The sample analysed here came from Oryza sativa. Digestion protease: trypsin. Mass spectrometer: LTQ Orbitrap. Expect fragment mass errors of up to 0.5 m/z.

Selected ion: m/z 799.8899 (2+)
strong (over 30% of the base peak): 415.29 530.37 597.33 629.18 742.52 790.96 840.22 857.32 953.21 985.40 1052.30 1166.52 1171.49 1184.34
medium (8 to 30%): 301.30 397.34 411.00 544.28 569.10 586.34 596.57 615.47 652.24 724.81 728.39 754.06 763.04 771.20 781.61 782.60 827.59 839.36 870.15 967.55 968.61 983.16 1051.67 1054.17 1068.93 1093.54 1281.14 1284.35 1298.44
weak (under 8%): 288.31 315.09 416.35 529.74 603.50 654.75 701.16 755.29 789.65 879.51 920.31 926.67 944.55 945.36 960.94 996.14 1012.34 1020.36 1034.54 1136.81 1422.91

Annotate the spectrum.
301.30	y3 +PGK
415.29	y4 +N
530.37	y5 +D
629.18	y6 +V
742.52	y7 +L
985.40	y9 +QD
1171.49	y10 +W
1284.35	y11 +L
315.09	b3 +QGE
1184.34	b10
1298.44	b11 +N
411.00	b4-NH3
597.33	b5-NH3
1166.52	b10-H2O
586.34	y10²⁺ or a5
839.36	b7-H2O or y8-H2O
857.32	y8 or b7
790.96	precursor-H2O²⁺
416.35	y4 13C

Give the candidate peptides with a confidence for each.
QGELWQDLVDNPGK (99%)

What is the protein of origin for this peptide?
Uncharacterized protein (OsJ_04758, B9EWG1), residues 352 to 365 (not unique: other genes encoding it, 2).

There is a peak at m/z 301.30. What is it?
The peak at m/z 301.30 is y3: the last 3 residues (PGK), charge 1+.

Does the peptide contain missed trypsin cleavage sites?
It has none.